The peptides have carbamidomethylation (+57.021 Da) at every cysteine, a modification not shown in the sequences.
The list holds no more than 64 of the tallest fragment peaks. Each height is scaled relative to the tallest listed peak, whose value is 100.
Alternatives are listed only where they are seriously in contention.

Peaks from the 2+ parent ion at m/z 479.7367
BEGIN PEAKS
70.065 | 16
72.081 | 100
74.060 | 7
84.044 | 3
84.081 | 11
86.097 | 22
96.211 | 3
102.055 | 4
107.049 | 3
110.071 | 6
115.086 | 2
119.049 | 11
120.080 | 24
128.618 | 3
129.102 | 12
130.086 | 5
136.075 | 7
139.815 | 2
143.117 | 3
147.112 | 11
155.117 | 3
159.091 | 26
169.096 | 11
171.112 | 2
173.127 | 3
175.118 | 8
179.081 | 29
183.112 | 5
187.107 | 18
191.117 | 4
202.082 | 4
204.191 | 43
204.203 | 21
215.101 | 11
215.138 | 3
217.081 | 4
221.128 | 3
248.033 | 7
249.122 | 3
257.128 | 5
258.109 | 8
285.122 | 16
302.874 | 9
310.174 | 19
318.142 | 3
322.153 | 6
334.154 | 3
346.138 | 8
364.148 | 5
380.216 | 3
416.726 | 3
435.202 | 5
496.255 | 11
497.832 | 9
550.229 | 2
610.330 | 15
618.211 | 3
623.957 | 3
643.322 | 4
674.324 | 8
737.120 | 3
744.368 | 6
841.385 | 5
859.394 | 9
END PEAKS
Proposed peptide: VDTFWYK - very high, 99%
Error: -0.8 ppm; Share of listed intensity explained: 50%; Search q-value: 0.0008; Protein match: Laforin (Epm2a, Q9WUA5); Protein's organism: Mus musculus
Peak labels:
72.081 imm. V
159.091 imm. W
120.080 imm. F
310.174 y2
187.107 a2
129.102 y1-H2O
215.101 b2
147.112 y1
84.081 imm. K-NH3
496.255 y3
859.394 y6
346.138 internal DTF-H2O
136.075 imm. Y
74.060 imm. T
744.368 y5
364.148 internal DTF
130.086 y1-NH3
435.202 internal TFW
841.385 y6-H2O
217.081 internal DT
643.322 y4
334.154 internal FW
249.122 internal TF
221.128 internal TF-CO
550.229 internal DTFW

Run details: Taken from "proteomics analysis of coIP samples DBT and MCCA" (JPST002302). The sample was sourced from Mus musculus. Experimental condition: genotype: wild type; treatment: anti-DBT antibody pull-down. The peptides come from proteins digested with trypsin. Measured on Q Exactive (HCD).